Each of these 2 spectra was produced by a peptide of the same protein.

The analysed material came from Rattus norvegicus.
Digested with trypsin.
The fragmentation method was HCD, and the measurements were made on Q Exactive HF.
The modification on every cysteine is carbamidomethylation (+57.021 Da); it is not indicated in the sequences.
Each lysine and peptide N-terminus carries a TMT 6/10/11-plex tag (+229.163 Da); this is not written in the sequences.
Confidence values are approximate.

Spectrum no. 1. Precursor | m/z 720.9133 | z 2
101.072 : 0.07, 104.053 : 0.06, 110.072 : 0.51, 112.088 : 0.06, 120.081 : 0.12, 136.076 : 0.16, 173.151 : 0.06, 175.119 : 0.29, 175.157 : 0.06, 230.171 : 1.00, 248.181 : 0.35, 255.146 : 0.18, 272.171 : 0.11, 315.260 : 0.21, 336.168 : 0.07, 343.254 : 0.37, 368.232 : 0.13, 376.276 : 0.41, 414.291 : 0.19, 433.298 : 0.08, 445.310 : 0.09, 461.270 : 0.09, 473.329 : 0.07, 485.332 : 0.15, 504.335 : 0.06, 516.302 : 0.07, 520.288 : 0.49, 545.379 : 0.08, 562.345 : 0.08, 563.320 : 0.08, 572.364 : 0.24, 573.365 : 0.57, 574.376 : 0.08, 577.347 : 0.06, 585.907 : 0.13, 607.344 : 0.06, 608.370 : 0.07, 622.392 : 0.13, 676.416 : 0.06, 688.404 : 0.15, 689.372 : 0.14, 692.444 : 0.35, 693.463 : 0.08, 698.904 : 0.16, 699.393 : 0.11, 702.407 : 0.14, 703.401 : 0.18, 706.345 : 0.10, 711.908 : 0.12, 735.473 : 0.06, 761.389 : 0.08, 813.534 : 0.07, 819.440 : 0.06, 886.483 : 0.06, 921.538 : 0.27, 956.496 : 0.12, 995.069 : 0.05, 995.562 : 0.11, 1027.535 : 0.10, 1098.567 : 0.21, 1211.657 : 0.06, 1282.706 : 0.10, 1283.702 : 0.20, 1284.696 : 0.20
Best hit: IAAHLADFTPR
Chance of being right: 0.99
Identified fragments:
101.072 : 0.07 (?), 104.053 : 0.06 (?), 110.072 : 0.51 (immonium H), 112.088 : 0.06 (immonium R-NH3), 120.081 : 0.12 (immonium F), 136.076 : 0.16 (?), 173.151 : 0.06 (?), 175.119 : 0.29 (y1), 175.157 : 0.06 (?), 230.171 : 1.00 (whole tag), 248.181 : 0.35 (?), 255.146 : 0.18 (y2-NH3), 272.171 : 0.11 (y2), 315.260 : 0.21 (a1), 336.168 : 0.07 (?), 343.254 : 0.37 (b1), 368.232 : 0.13 (?), 376.276 : 0.41 (?), 414.291 : 0.19 (b2), 433.298 : 0.08 (?), 445.310 : 0.09 (?), 461.270 : 0.09 (b7^2+), 473.329 : 0.07 (?), 485.332 : 0.15 (b3), 504.335 : 0.06 (?), 516.302 : 0.07 (?), 520.288 : 0.49 (y4), 545.379 : 0.08 (?), 562.345 : 0.08 (?), 563.320 : 0.08 (?), 572.364 : 0.24 (?), 573.365 : 0.57 (?), 574.376 : 0.08 (?), 577.347 : 0.06 (?), 585.907 : 0.13 (?), 607.344 : 0.06 (?), 608.370 : 0.07 (?), 622.392 : 0.13 (b4), 676.416 : 0.06 (?), 688.404 : 0.15 (?), 689.372 : 0.14 (?), 692.444 : 0.35 (?), 693.463 : 0.08 (?), 698.904 : 0.16 (?), 699.393 : 0.11 (?), 702.407 : 0.14 (?), 703.401 : 0.18 (?), 706.345 : 0.10 (y6), 711.908 : 0.12 (parent-H2O^2+), 735.473 : 0.06 (b5), 761.389 : 0.08 (?), 813.534 : 0.07 (?), 819.440 : 0.06 (y7), 886.483 : 0.06 (?), 921.538 : 0.27 (b7), 956.496 : 0.12 (y8), 995.069 : 0.05 (?), 995.562 : 0.11 (?), 1027.535 : 0.10 (y9), 1098.567 : 0.21 (y10), 1211.657 : 0.06 (?), 1282.706 : 0.10 (?), 1283.702 : 0.20 (?), 1284.696 : 0.20 (?)

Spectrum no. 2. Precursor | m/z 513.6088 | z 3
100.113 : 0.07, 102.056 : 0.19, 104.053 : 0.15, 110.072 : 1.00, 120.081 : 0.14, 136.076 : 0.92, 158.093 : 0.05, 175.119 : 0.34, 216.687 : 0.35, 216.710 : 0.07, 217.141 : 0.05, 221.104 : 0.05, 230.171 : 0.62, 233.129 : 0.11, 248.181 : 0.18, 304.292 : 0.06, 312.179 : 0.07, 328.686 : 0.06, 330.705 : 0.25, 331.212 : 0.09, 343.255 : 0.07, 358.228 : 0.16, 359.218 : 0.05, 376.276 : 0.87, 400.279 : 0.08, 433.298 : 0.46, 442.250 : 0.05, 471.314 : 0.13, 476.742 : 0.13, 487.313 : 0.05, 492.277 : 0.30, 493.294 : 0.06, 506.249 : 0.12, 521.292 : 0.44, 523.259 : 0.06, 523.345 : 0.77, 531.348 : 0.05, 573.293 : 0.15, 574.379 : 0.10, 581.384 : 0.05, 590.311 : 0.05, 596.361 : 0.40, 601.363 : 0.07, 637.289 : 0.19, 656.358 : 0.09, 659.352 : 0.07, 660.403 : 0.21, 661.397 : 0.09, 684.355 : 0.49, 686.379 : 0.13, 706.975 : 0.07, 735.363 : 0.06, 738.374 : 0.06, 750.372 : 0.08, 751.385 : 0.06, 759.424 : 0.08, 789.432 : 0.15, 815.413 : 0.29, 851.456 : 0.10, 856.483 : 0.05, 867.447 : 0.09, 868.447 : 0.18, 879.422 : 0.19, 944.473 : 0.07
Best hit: EM(+15.99)MLEHFK
Chance of being right: 0.98
Identified fragments:
100.113 : 0.07 (?), 102.056 : 0.19 (immonium E), 104.053 : 0.15 (immonium M), 110.072 : 1.00 (immonium H), 120.081 : 0.14 (immonium F), 136.076 : 0.92 (?), 158.093 : 0.05 (?), 175.119 : 0.34 (?), 216.687 : 0.35 (?), 216.710 : 0.07 (?), 217.141 : 0.05 (?), 221.104 : 0.05 (?), 230.171 : 0.62 (whole tag), 233.129 : 0.11 (?), 248.181 : 0.18 (?), 304.292 : 0.06 (?), 312.179 : 0.07 (?), 328.686 : 0.06 (?), 330.705 : 0.25 (y3^2+), 331.212 : 0.09 (?), 343.255 : 0.07 (?), 358.228 : 0.16 (?), 359.218 : 0.05 (?), 376.276 : 0.87 (y1), 400.279 : 0.08 (?), 433.298 : 0.46 (?), 442.250 : 0.05 (b2-CH4SO), 471.314 : 0.13 (?), 476.742 : 0.13 (?), 487.313 : 0.05 (?), 492.277 : 0.30 (parent-CH4SO^3+), 493.294 : 0.06 (?), 506.249 : 0.12 (b2), 521.292 : 0.44 (?), 523.259 : 0.06 (?), 523.345 : 0.77 (y2), 531.348 : 0.05 (?), 573.293 : 0.15 (b3-CH4SO), 574.379 : 0.10 (?), 581.384 : 0.05 (?), 590.311 : 0.05 (?), 596.361 : 0.40 (?), 601.363 : 0.07 (?), 637.289 : 0.19 (b3), 656.358 : 0.09 (?), 659.352 : 0.07 (?), 660.403 : 0.21 (y3), 661.397 : 0.09 (?), 684.355 : 0.49 (?), 686.379 : 0.13 (b4-CH4SO), 706.975 : 0.07 (?), 735.363 : 0.06 (?), 738.374 : 0.06 (?), 750.372 : 0.08 (b4), 751.385 : 0.06 (?), 759.424 : 0.08 (?), 789.432 : 0.15 (?), 815.413 : 0.29 (b5-CH4SO), 851.456 : 0.10 (?), 856.483 : 0.05 (?), 867.447 : 0.09 (?), 868.447 : 0.18 (?), 879.422 : 0.19 (b5), 944.473 : 0.07 (?)

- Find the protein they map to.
  DnaJ heat shock protein family (Hsp40) member C13 (Dnajc13, A0A8I6AFJ7).